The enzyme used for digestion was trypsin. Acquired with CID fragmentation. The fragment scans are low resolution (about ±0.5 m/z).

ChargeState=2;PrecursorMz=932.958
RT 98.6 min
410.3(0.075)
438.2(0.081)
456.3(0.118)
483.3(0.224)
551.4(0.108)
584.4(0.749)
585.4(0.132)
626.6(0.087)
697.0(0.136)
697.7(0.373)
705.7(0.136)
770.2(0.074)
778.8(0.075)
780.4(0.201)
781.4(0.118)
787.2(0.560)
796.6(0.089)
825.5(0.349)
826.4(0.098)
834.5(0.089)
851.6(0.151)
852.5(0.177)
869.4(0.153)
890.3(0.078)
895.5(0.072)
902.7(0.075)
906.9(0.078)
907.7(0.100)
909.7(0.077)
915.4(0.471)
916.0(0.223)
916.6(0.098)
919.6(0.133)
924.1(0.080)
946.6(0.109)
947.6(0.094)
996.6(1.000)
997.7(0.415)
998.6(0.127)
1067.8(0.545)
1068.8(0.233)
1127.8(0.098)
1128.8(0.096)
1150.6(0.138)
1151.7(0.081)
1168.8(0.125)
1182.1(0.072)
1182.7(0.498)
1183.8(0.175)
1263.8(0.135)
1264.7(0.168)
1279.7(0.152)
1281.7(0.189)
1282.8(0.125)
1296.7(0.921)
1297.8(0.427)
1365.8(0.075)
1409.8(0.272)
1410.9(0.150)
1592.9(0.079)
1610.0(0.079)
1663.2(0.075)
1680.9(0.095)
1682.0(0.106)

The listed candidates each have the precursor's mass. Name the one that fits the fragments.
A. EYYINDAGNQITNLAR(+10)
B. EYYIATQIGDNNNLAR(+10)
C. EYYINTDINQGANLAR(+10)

Candidate A.

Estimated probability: 99%
Assigned peaks: 483.3 (y4), 584.4 (y5), 697.7 (y6), 825.5 (y7), 996.6 (y9), 1067.8 (y10), 1182.7 (y11), 1296.7 (y12), 1409.8 (y13), 705.7 (y13++), 787.2 (y14++), 456.3 (b3), 869.4 (b7), 1281.7 (b11), 1610.0 (b14), 1680.9 (b15), 1279.7 (y12-NH3), 438.2 (b3-H2O), 551.4 (b4-H2O), 780.4 (b6-H2O), 851.6 (b7-H2O), 852.5 (b7-NH3), 1150.6 (b10-H2O), 1264.7 (b11-NH3), 1365.8 (b12-NH3), 1592.9 (b14-NH3), 924.1 (prec-H2O++), 585.4 (y5 isotope), 826.4 (y7 isotope), 997.7 (y9 isotope), 1068.8 (y10 isotope), 1151.7 (b10-H2O isotope), 1183.8 (y11 isotope), 1282.8 (b11 isotope), 1297.8 (y12 isotope), 1410.9 (y13 isotope), 1682.0 (b15 isotope)